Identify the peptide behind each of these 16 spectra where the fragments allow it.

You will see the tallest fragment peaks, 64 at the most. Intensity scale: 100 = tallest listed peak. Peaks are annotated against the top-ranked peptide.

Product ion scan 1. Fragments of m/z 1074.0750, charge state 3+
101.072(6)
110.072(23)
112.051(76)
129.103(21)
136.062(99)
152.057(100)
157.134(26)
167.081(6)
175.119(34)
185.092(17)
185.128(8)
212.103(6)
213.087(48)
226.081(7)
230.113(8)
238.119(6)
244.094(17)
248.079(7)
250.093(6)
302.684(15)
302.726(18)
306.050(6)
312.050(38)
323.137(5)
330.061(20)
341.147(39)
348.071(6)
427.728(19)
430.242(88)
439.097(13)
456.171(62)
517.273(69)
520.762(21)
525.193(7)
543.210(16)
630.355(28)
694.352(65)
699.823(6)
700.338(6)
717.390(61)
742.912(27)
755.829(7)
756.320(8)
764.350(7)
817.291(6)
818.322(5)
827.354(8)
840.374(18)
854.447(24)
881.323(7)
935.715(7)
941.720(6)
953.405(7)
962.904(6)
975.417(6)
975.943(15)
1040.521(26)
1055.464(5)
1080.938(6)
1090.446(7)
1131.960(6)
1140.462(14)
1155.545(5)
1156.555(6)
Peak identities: Imm-Q 101.072, Imm-H 110.072, a2+ 157.134, y1+ 175.119, b2+ 185.128, int PDQ 341.147, y8++ 427.728, y4+ 430.242, int PDQD 456.171, y5+ 517.273, y10++ 520.762, y6+ 630.355, y13++ 699.823, y7+ 717.390, y14-NH3++ 755.829, y14++ 764.350, y8+ 854.447, y10+ 1040.521, y11+ 1155.545, y11+ isotope 1156.555
Best candidate: IAPDQDS[+79.9663]TS[+79.9663]ADEDTSENEDGEHSLSPGTR (prob. 0.20) / IAPDQDS[+79.9663]TSADEDTS[+79.9663]ENEDGEHSLSPGTR (prob. 0.15) / IAPDQDSTS[+79.9663]ADEDTS[+79.9663]ENEDGEHSLSPGTR (prob. 0.10) / IAPDQDS[+79.9663]T[+79.9663]SADEDTSENEDGEHSLSPGTR (prob. 0.10)
The doubt is over which residue is modified.

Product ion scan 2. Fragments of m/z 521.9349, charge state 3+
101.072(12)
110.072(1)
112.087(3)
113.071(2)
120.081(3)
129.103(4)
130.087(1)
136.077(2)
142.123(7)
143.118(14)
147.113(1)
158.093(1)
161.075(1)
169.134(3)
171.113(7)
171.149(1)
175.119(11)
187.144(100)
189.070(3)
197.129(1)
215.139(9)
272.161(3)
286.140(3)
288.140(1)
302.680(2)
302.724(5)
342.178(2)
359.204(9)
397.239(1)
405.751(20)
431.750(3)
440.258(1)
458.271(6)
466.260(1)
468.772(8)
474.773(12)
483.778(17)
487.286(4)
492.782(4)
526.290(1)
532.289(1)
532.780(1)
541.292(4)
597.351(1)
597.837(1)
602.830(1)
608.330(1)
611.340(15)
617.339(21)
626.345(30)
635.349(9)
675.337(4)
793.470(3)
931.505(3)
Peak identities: Imm-R-NH3 112.087, int IG-CO 143.118, y1-NH3+ 158.093, int IG 171.113, y1+ 175.119, a2+ 187.144, b2-H2O+ 197.129, b2+ 215.139, b3+ 272.161, int GLD 286.140, y3-NH3+ 342.178, y3+ 359.204, y7-NH3++ 397.239, y7++ 405.751, y4-H2O+ 440.258, y4+ 458.271, y9-H3PO4++ 483.778, y10-H3PO4++ 541.292, y5-NH3+ 597.351, y11-H3PO4++ 597.837, y12-H3PO4++ 626.345, y12++ 675.337, y7-NH3+ 793.470
Best candidate: TIGLDSS[+79.9663]PVRVPSR (prob. 0.95) / TIGLDS[+79.9663]SPVRVPSR (prob. 0.05)
The doubt is over which residue is modified.
Source protein: Actin-interacting protein (bud6, Q7RVZ1) | Residues whose order the peaks leave open: T1-I2, L4-S7, P8-R10, P12-S13

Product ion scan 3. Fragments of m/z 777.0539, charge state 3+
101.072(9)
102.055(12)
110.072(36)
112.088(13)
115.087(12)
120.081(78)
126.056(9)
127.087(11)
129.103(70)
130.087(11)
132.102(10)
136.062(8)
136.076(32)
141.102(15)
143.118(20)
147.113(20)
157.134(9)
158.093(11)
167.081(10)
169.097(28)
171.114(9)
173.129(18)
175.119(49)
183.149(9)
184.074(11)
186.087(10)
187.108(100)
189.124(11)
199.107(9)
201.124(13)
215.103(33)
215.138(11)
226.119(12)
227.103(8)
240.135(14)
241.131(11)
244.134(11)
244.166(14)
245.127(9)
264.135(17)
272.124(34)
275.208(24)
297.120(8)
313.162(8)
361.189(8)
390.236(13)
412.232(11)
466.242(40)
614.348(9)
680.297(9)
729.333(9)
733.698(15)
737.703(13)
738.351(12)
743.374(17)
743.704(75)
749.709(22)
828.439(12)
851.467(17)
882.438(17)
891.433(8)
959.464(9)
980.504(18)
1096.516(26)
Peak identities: Imm-Q 101.072, Imm-E 102.055, Imm-R-NH3 112.088, Imm-F 120.081, y1-H2O+ 129.103, y1-NH3+ 130.087, Imm-Y 136.076, y1+ 147.113, a2+ 187.108, b2+ 215.103, int PAA 240.135, b3+ 272.124, y2+ 275.208, y3+ 390.236, b8-H3PO4+ 828.439, y7+ 851.467, y8+ 980.504
Best candidate: DVGLGFRT[+79.9663]PAAAIEGQYIDKK (prob. 0.90)
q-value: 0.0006 | Source protein: 40S ribosomal protein S11 (NCU03102, Q7SFZ2) | Residues whose order the peaks leave open: D1-V2, L4-I13, G15-I18

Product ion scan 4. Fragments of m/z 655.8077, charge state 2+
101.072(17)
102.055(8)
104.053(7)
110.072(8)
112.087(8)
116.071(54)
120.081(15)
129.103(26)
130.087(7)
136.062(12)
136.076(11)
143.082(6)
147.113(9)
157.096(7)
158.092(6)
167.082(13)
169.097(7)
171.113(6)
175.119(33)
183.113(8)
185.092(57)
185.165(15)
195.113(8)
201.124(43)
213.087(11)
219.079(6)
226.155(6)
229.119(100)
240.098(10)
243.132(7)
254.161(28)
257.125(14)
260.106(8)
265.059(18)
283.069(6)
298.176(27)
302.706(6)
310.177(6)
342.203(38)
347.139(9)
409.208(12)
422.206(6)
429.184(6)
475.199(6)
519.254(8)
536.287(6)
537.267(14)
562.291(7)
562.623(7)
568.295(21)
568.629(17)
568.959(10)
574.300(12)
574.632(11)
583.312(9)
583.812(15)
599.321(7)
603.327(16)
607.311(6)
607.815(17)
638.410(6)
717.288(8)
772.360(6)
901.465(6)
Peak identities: Imm-Q 101.072, Imm-E 102.055, Imm-M 104.053, y1+ 116.071, y2-H3PO4+ 185.092, a2+ 201.124, b2+ 229.119, y2-H2O+ 265.059, y2+ 283.069, y3-H3PO4+ 298.176, b3+ 342.203, int SMQ 347.139, int SMQQ 475.199, y7-H3PO4+ 772.360
Best candidate: VELVSMQQLS[+79.9663]P (prob. 0.99)
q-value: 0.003 | Source protein: Two-component system response regulator (NCU03164, Q7SEW7) | Residues whose order the peaks leave open: V1-E2, V4-L9

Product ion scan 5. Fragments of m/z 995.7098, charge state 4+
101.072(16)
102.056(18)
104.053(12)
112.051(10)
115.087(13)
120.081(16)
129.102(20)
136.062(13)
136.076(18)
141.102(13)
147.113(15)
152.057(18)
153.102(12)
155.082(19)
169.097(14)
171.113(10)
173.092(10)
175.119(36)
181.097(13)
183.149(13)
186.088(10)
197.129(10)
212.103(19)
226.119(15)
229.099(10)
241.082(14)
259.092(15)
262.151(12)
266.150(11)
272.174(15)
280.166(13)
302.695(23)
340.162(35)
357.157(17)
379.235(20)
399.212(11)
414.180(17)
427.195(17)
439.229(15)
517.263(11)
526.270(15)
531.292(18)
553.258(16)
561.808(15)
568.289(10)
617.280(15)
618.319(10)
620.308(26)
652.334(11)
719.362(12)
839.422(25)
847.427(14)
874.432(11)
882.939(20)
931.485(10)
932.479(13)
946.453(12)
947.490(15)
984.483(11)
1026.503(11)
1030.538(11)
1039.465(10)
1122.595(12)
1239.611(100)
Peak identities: Imm-Q 101.072, Imm-E 102.056, Imm-M 104.053, y1+ 175.119, b2+ 197.129, y2+ 262.151, y5++ 266.150, int PNQ 340.162, int PMQ 357.157, b4-H3PO4+ 379.235, int GPMQ 414.180, int SPNQ 427.195, int PNQV 439.229, y5+ 531.292, y6+ 618.319, y12++ 620.308, int PPTQEV 652.334, y7+ 719.362, y16++ 839.422, y8+ 847.427, y17-NH3++ 874.432, y17++ 882.939, b9-H3PO4+ 931.485, y18++ 932.479, y9+ 984.483, y20++ 1026.503, y12+ 1239.611
Best candidate: VPS[+79.9663]LPPTQEVEEEGPMQGMVSPNQVPASHQTSPTASR (prob. 0.65) / VPSLPPT[+79.9663]QEVEEEGPMQGMVSPNQVPASHQTSPTASR (prob. 0.25)
The doubt is over which residue is modified.
Source protein: COPII coat assembly protein sec16 (sec16, Q9HEC9)

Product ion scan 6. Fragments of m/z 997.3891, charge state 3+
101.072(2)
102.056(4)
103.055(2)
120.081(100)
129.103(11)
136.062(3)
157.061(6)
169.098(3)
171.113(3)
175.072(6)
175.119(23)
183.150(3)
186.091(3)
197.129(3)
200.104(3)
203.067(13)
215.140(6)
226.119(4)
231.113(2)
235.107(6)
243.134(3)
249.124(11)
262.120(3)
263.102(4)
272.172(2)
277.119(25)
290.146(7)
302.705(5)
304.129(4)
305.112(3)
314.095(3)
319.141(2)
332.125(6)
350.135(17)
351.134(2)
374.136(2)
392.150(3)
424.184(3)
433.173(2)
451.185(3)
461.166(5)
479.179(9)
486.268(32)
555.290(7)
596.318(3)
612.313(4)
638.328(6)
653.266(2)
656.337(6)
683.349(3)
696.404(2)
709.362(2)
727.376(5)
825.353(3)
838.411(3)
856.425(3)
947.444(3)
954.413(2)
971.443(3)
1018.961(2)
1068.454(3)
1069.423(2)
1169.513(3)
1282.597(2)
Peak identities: Imm-E 102.056, Imm-F 120.081, int GL 171.113, a2+ 175.072, y1+ 175.119, int PV 197.129, b2+ 203.067, int EL-CO 215.140, int DF-CO 235.107, int EL 243.134, int FE-CO 249.124, int FN 262.120, int DF 263.102, int FE 277.119, y2+ 290.146, int FNG 319.141, b3-H2O+ 332.125, b3+ 350.135, int FEF 424.184, a4+ 451.185, b4-H2O+ 461.166, b4+ 479.179, y4+ 486.268, y5-H3PO4+ 555.290, y5+ 653.266, y6-H3PO4+ 656.337, y7-H3PO4+ 727.376, y7+ 825.353, y8-H3PO4+ 856.425, y9-H3PO4+ 971.443, y9+ 1069.423
Best candidate: SDFEFNGLDDDKELT[+79.9663]DDEATS[+79.9663]PVDR (prob. 0.90)
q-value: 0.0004 | Source protein: Mannosyl-oligosaccharide glucosidase (NCU01768, Q7RU87) | Residues whose order the peaks leave open: S1-D2, F5-D16, D17-E18, A19-T20, P22-V23

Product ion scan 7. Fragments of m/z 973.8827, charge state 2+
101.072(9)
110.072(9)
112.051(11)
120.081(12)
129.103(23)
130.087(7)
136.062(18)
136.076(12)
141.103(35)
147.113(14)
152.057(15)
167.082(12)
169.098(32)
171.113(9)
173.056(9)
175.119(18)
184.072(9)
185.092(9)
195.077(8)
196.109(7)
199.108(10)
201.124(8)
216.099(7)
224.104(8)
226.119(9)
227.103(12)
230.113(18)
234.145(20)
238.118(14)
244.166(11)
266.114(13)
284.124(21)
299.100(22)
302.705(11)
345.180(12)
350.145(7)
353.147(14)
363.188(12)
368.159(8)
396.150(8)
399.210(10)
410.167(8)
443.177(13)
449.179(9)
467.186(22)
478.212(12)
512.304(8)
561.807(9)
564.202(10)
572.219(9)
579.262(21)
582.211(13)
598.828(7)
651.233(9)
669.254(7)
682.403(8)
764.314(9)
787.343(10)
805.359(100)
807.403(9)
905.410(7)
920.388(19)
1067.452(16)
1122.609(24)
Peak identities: Imm-F 120.081, y1-H2O+ 129.103, y1-NH3+ 130.087, y1+ 147.113, b2+ 173.056, y2+ 234.145, int PAD 284.124, b4-H3PO4+ 299.100, y3-H2O+ 345.180, y3+ 363.188, b5-H3PO4+ 396.150, int DPET 443.177, b6-H3PO4+ 467.186, y4+ 478.212, int PETDE 572.219, y5+ 579.262, b7-H3PO4+ 582.211, b8-H3PO4+ 669.254, y7-H2O+ 787.343, y7+ 805.359, y8+ 920.388, y9+ 1067.452
Best candidate: DGGS[+79.9663]PADSLFDPETDESK (prob. 0.95)
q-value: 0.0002 | Source protein: TeaA receptor TeaR (NCU03667, Q1K815) | Residues whose order the peaks leave open: D1-G2, G3-L9, P12-E13

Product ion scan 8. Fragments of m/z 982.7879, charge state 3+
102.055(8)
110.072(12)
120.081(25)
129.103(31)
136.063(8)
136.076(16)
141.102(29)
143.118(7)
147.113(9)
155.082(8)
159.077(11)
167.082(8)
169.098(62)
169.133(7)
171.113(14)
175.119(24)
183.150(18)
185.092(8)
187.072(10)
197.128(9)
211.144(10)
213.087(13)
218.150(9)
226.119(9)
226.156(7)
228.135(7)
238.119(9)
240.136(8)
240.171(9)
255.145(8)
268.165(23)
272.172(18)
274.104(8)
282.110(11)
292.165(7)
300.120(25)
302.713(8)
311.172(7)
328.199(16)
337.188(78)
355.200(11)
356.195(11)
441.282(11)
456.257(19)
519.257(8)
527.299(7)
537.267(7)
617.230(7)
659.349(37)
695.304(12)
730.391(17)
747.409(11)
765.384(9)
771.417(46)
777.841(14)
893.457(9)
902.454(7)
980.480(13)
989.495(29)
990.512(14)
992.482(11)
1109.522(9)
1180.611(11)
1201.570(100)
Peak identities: Imm-F 120.081, a2+ 159.077, y1+ 175.119, b2+ 187.072, y2-NH3+ 255.145, int PAV 268.165, y2+ 272.172, b3+ 274.104, int PDS-H2O 282.110, int PDS 300.120, int PAVS 355.200, y4+ 456.257, y5+ 527.299, y7+ 771.417, y8+ 902.454, y9+ 989.495, y11+ 1201.570
Best candidate: DASSS[+79.9663]PSPTATPIPAVSVPDSMPFAPSPR (prob. 0.30) / DASSSPS[+79.9663]PTATPIPAVSVPDSMPFAPSPR (prob. 0.20) / DASSSPSPTAT[+79.9663]PIPAVSVPDSMPFAPSPR (prob. 0.15) / DASS[+79.9663]SPSPTATPIPAVSVPDSMPFAPSPR (prob. 0.10)
The doubt is over which residue is modified.

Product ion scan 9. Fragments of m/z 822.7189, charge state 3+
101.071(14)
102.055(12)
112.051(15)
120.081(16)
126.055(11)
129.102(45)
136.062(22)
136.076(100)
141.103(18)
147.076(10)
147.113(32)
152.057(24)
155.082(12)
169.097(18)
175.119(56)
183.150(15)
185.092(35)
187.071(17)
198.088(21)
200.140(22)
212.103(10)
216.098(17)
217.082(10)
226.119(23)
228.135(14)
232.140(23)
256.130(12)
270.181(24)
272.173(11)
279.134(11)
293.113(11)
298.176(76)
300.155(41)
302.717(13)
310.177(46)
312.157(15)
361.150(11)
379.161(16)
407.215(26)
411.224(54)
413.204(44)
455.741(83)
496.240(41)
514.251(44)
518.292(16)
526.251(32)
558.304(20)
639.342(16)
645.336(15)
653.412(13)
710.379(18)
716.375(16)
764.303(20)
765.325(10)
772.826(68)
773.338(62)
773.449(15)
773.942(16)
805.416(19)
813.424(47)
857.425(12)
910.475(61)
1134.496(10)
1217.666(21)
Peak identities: a1+ 101.071, Imm-E 102.055, Imm-Y 136.076, y1+ 175.119, b2-H2O+ 198.088, b2+ 216.098, int ASP 256.130, b3-H2O+ 361.150, b3+ 379.161, y8++ 407.215, y9++ 455.741, y5+ 558.304, y6+ 645.336, y7+ 716.375, y8+ 813.424, y9+ 910.475, y12+ 1217.666
Best candidate: QSYYEASPRS[+79.9663]PPLPPASPSAQR (prob. 0.55) / QSYYEAS[+79.9663]PRSPPLPPASPSAQR (prob. 0.25) / QSYY[+79.9663]EASPRSPPLPPASPSAQR (prob. 0.10)
The doubt is over which residue is modified.
Source protein: SH3 domain-containing protein (NCU07012, Q7S8D4)

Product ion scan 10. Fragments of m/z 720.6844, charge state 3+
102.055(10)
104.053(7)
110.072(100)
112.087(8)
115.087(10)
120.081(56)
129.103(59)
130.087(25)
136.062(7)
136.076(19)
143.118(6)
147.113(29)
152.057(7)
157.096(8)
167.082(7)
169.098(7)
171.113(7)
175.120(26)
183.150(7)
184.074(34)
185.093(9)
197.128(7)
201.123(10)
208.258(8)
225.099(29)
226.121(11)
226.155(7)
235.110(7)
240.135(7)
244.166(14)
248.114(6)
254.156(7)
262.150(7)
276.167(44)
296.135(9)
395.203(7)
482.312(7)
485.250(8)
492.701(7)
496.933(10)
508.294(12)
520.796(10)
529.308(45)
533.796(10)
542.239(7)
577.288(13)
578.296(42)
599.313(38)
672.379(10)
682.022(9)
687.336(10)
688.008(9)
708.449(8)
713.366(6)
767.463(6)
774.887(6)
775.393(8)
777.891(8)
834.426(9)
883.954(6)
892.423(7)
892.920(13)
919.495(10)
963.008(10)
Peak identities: Imm-E 102.055, Imm-M 104.053, Imm-H 110.072, Imm-R-NH3 112.087, y1+ 175.120, b2+ 225.099, y2+ 262.150, b3+ 296.135, b4+ 395.203, y5-H3PO4+ 485.250, b5+ 508.294, y10-H3PO4++ 533.796, y11-H3PO4++ 599.313, precursor-H3PO4+++ 688.008, y13-H3PO4++ 713.366, y14-H3PO4++ 777.891, y15-H3PO4++ 834.426, y16-H3PO4++ 883.954, y17-H3PO4++ 919.495, y18-H3PO4++ 963.008
Best candidate: HSAVLEIDMPQLSRPGS[+79.9663]SR (prob. 0.55) / HSAVLEIDMPQLS[+79.9663]RPGSSR (prob. 0.20) / HSAVLEIDMPQLSRPGSS[+79.9663]R (prob. 0.15)
The doubt is over which residue is modified.
Source protein: 1-phosphatidylinositol-3-phosphate 5-kinase (NCU02083, Q7SEY1)

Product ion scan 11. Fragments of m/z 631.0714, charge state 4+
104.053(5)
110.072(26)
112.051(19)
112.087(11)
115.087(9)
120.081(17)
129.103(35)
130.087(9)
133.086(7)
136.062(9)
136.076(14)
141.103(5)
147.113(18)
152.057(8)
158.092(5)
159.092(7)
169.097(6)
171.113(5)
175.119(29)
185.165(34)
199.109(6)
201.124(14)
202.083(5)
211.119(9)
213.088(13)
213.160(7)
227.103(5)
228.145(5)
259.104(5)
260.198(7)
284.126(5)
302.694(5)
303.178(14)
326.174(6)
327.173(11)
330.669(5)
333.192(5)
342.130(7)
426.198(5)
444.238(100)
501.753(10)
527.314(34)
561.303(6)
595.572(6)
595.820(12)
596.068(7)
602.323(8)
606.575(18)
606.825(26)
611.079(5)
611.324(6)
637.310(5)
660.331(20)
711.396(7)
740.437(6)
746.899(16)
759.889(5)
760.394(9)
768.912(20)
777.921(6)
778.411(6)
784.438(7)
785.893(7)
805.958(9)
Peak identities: Imm-M 104.053, Imm-R-NH3 112.087, y1-NH3+ 158.092, Imm-W 159.092, y1+ 175.119, y5++ 330.669, y7++ 444.238, y8++ 501.753, precursor-H3PO4++++ 606.575, precursor-H3PO4++++ isotope 606.825, y11++ 637.310, y5+ 660.331, b14-H3PO4++ 711.396, b14++ 760.394, b15-H3PO4++ 768.912, y14++ 785.893
Best candidate: RTS[+79.9663]LIGSRPSLVGDDARPAWMR (prob. 0.45) / RT[+79.9663]SLIGSRPSLVGDDARPAWMR (prob. 0.25) / RTSLIGS[+79.9663]RPSLVGDDARPAWMR (prob. 0.20)
The doubt is over which residue is modified.
Source protein: LysM domain-containing protein (NCU16785, V5IM33)

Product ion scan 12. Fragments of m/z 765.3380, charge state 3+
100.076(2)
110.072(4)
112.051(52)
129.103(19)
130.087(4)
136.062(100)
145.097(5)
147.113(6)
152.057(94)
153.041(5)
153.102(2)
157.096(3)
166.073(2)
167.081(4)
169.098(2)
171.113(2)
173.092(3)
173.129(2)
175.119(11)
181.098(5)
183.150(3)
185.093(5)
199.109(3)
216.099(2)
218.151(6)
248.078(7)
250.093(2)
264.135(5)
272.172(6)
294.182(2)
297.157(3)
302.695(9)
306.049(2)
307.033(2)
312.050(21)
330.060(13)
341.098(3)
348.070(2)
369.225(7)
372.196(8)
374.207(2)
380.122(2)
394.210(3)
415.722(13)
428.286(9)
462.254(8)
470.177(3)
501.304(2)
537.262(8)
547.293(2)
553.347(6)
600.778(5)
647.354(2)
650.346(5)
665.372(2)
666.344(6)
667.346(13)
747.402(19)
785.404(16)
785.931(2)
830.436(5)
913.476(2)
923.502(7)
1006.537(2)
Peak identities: a2+ 145.097, b2+ 173.092, y1+ 175.119, y7++ 374.207, y8-H3PO4++ 415.722, y5+ 537.262, y6+ 650.346, y7+ 747.402, y8-H3PO4+ 830.436
Best candidate: ATNTGRTT[+79.9663]PSTPTT[+79.9663]PLSSTSR (prob. 0.30) / ATNTGRTTPST[+79.9663]PTT[+79.9663]PLSSTSR (prob. 0.20) / ATNTGRTTPS[+79.9663]TPTT[+79.9663]PLSSTSR (prob. 0.10) / ATNTGRT[+79.9663]TPSTPTT[+79.9663]PLSSTSR (prob. 0.10)
The doubt is over which residue is modified.

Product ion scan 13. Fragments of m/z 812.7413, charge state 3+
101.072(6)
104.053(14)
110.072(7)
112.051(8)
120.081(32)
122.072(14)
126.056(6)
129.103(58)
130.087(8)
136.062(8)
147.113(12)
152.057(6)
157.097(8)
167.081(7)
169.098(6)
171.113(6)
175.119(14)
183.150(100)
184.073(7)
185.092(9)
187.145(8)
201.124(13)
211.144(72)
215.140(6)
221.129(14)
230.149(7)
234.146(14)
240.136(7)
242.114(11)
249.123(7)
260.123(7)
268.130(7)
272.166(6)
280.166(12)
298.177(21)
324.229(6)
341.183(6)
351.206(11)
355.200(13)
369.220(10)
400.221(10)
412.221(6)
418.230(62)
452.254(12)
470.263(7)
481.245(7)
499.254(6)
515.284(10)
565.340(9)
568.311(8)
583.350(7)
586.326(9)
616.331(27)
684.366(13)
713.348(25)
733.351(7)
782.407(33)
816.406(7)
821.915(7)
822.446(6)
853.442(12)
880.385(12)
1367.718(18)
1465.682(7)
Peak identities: Imm-M 104.053, y1-H2O+ 129.103, y1-NH3+ 130.087, y1+ 147.113, int PS-CO 157.097, int PS-H2O 167.081, int AP 169.098, int LG 171.113, a2+ 183.150, int PS 185.092, int TL-CO 187.145, int IS 201.124, b2+ 211.144, int TL 215.140, int TK 230.149, y2+ 234.146, int SAT-H2O 242.114, int SAT 260.123, int PIS-H2O 280.166, int PIS 298.177, b3+ 324.229, y4-H2O+ 400.221, y4+ 418.230, int PISAT 470.263, int PSTTK 515.284, b6-H2O+ 565.340, b6+ 583.350, y6+ 616.331, y14-H3PO4++ 684.366, y14++ 733.351, y8-H3PO4+ 782.407, y17-H3PO4++ 821.915, y9-H3PO4+ 853.442, y8+ 880.385, y14-H3PO4+ 1367.718, y14+ 1465.682
Best candidate: IPISATLGSMPSTTKAPS[+79.9663]PTPSSK (prob. 0.90)
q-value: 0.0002 | Source protein: Serine/threonine protein kinase (stk-46, V5IPB8) | Residues whose order the peaks leave open: I1-P2, S4-T6, L7-M10, P11-A16, P17-S18, P19-T20, P21-S22

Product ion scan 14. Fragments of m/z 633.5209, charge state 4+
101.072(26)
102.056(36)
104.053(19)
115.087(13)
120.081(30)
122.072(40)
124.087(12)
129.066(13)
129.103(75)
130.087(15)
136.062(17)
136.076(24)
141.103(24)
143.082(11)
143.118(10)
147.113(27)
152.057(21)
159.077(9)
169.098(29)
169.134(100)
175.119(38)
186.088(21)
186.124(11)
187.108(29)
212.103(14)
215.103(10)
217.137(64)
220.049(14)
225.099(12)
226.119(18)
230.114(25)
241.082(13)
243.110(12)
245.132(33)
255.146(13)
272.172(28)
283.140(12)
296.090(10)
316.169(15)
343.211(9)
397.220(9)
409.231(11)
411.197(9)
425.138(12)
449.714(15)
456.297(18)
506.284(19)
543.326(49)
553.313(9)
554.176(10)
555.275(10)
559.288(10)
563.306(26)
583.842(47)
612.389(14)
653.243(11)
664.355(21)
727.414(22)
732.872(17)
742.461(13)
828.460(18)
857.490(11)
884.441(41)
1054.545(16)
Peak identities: Imm-Q 101.072, Imm-E 102.056, Imm-M 104.053, y1-H2O+ 129.103, y1-NH3+ 130.087, y1+ 147.113, a2+ 217.137, b2+ 245.132, b3+ 316.169, y5+ 543.326, y10++ 559.288, y7+ 742.461, y8+ 857.490
Best candidate: LMAATQEES[+79.9663]DEEMEDAKPNGKK (prob. 0.60) / LMAAT[+79.9663]QEESDEEMEDAKPNGKK (prob. 0.30)
The doubt is over which residue is modified.
Source protein: FK506-binding protein 4 (fkr-4, Q7SCN0)

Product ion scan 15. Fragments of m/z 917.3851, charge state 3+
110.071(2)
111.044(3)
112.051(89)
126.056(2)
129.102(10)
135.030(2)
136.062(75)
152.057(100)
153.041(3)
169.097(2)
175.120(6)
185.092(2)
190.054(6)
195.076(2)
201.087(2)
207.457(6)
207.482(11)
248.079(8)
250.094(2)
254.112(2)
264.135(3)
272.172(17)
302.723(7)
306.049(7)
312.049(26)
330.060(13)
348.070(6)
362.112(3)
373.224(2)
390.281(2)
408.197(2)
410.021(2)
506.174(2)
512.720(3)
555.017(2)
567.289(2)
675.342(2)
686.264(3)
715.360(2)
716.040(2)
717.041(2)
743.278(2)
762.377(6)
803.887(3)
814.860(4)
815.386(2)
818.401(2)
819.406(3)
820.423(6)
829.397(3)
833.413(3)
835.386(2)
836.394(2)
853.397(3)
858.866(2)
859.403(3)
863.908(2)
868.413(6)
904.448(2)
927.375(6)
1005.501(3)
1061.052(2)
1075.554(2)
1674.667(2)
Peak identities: y1+ 175.120, y3+ 373.224, b4-H3PO4+ 408.197, b4+ 506.174, b10-H3PO4++ 512.720, y6+ 675.342, b6-H2O+ 686.264, b7-H2O+ 743.278, y7+ 762.377, y8+ 833.413, y9+ 904.448, b9-H3PO4+ 927.375, y10+ 1005.501
Best candidate: [-17.0265]-QGRT[+79.9663]PTGPS[+79.9663]PPPANDETAASSTNPTR (prob. 0.65) / [-17.0265]-QGRT[+79.9663]PT[+79.9663]GPSPPPANDETAASSTNPTR (prob. 0.25)
The doubt is over which residue is modified.
Source protein: Spindle assembly checkpoint component MAD1 (NCU04428, Q7RZ46)

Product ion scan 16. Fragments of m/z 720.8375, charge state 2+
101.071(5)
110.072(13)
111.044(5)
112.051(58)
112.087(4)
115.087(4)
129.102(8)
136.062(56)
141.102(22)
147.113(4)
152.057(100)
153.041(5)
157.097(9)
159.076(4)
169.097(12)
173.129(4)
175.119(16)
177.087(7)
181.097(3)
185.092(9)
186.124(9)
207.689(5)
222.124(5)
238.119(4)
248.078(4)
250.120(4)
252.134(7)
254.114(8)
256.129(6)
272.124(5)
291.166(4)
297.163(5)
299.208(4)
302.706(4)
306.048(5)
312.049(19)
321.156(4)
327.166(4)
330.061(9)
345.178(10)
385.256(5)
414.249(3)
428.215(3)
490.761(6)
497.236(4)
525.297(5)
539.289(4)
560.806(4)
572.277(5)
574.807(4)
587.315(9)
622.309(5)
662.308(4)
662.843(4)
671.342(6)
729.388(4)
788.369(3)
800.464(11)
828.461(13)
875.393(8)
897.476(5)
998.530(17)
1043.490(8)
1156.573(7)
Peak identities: Imm-R-NH3 112.087, y2-H2O+ 159.076, y2+ 177.087, y4-H2O+ 327.166, y4+ 345.178, y5-H3PO4+ 428.215, b6+ 729.388, a7+ 800.464, b7+ 828.461, b8-H2O+ 897.476, b9-H3PO4+ 998.530
Best candidate: RKVEESVST[+79.9663]PASA (prob. 0.70) / RKVEESVS[+79.9663]TPASA (prob. 0.20)
The doubt is over which residue is modified.
Source protein: tRNA (adenine(58)-N(1))-methyltransferase non-catalytic subunit TRM6 (NCU09571, Q7S4M9)

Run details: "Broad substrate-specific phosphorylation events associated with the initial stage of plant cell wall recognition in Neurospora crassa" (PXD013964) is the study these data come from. The sample material stems from Neurospora crassa. Enzymatic digestion was performed using trypsin. Spectra were acquired on Q Exactive.